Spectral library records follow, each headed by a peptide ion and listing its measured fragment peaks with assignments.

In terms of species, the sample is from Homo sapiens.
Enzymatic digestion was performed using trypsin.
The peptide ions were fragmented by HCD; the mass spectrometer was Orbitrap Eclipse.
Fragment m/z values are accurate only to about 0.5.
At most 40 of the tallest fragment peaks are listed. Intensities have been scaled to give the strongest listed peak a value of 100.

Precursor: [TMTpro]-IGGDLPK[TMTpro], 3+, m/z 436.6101
661.5 (100) <y3>
548.5 (97) <y2>
404.3 (69)
532.4 (64) <b3>
451.4 (52) <y1>
274.7 (31) <y2^2>
633.5 (28)
662.5 (25) <y3+i>
376.3 (19)
305.2 (19)
549.5 (16)
418.4 (15) <b1>
242.3 (12)
421.4 (11)
547.5 (10)
266.6 (10)
243.2 (9)
241.2 (8)
264.2 (8)
405.3 (8)
532.9 (8)
548.9 (7)
533.4 (7)
233.1 (7)
760.6 (7) <b5>
240.3 (6)
225.2 (6)
230.2 (5)
403.3 (5)
504.4 (5) <a3>
458.4 (5)
266.1 (4)
331.1 (4)
660.5 (4)
388.3 (4)
223.2 (4)
259.1 (4)
333.2 (4)
406.2 (4)
452.4 (4) <y1+i>
Confidence in the match: 90%

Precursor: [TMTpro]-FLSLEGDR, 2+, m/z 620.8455
1079.7 (100)
1080.7 (91)
1084.7 (91)
1083.7 (74)
1085.7 (70)
1086.7 (51)
1081.7 (43)
1066.8 (41) <b7>
1082.8 (40)
347.2 (36) <y3>
652.6 (25) <b3>
765.7 (24) <b4>
452.4 (24) <b1>
1078.7 (23)
894.8 (19) <b5>
589.5 (16) <y5>
273.3 (12) <y2-17>
330.2 (12)
789.5 (12) <y7>
1062.0 (11)
1011.8 (11)
1008.6 (10)
302.2 (9)
605.4 (9)
565.3 (9) <b2>
1110.7 (9)
994.6 (9)
1087.8 (8)
1108.7 (8)
936.5 (8)
581.3 (8)
1009.5 (8)
1069.2 (8)
1048.6 (8) <b7-18>
747.5 (8) <b4-18>
1063.8 (8)
1109.6 (8)
634.4 (7) <b3-18>
1062.8 (7)
233.2 (7)
Confidence in the match: 99%

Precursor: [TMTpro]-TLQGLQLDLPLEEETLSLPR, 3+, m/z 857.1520
1283.9 (100) <y11>
1284.9 (77) <y11+i>
704.5 (62) <b4>
817.6 (54) <b5>
945.7 (39) <b6>
1173.8 (34) <b8>
1286.9 (29) <b9>
647.5 (25) <b3>
352.7 (22)
1073.7 (21) <y9>
409.3 (19)
519.4 (19) <b2>
340.2 (19)
1397.0 (19) <y12>
1174.8 (18)
789.6 (18) <a5>
668.5 (16) <y6-18>
944.6 (16) <y8>
472.3 (15) <y4>
272.2 (14) <y2>
815.7 (14) <y7>
686.7 (14) <y6>
818.6 (13) <b5+i>
242.2 (13)
324.2 (13)
705.5 (12) <b4+i>
1186.7 (12) <y10>
406.3 (11) <b1>
357.1 (11)
687.6 (11)
385.3 (11) <y3>
1074.7 (10) <y9+i>
1287.9 (10) <b9+i>
585.4 (10) <y5>
451.4 (10)
1187.7 (10) <y10+i>
473.4 (10)
1174.2 (9)
1265.9 (9)
550.5 (9)
Confidence in the match: 99%

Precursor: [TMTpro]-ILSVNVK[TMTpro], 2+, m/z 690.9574
1221.0 (100)
1220.0 (81)
418.4 (77) <b1>
1224.0 (61)
963.8 (57) <y6>
451.4 (55) <y1>
664.6 (51) <y3>
531.5 (46) <b2>
1225.0 (45)
1222.0 (41)
831.7 (40) <b5>
930.8 (37) <b6>
850.7 (36) <y5>
1226.0 (35)
717.6 (35) <b4>
390.4 (34) <a1>
618.5 (33) <b3>
305.3 (29)
1223.0 (28)
1219.0 (26)
550.5 (21) <y2>
1227.0 (20)
682.3 (20) <precursor-18^2>
763.6 (18) <y4>
230.2 (17)
233.3 (16)
699.6 (14) <b4-18>
1076.9 (13)
1151.9 (13)
1149.0 (11)
832.7 (8)
1202.9 (8)
1204.0 (8)
964.8 (8) <y6+i>
1207.0 (7)
902.7 (6) <a6>
388.4 (6)
803.7 (6) <a5>
600.6 (6) <b3-18>
931.8 (6) <b6+i>
Confidence in the match: 99%